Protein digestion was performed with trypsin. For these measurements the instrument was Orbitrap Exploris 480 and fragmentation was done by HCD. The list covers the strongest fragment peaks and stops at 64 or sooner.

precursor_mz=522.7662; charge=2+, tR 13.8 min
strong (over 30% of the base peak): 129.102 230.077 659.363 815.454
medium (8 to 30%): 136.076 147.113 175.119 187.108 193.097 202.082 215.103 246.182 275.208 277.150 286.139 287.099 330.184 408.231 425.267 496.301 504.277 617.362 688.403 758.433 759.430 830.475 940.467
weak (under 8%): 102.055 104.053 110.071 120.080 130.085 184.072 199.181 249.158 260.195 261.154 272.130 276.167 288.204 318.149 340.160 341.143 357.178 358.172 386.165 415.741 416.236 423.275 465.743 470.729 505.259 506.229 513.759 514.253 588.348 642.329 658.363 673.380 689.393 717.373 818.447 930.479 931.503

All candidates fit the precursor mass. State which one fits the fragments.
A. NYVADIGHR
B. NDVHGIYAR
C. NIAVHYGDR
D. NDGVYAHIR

D, NDGVYAHIR. The b and y ion matches total 3 for A, 6 for B, 3 for C and 14 for D.

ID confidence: confident
Assignments: {"H immonium": 110.071, "Y immonium": 136.076, "y1": 175.119, "a2": 202.082, "b2": 230.077, "b3": 287.099, "y2": 288.204, "y5(2+)": 330.184, "a4": 358.172, "b4": 386.165, "y7(2+)": 408.231, "y3": 425.267, "y8(2+)": 465.743, "y4": 496.301, "precursor-18(2+)": 513.759, "precursor-17(2+)": 514.253, "y5": 659.363, "y6": 758.433, "y7": 815.454, "y8": 930.479}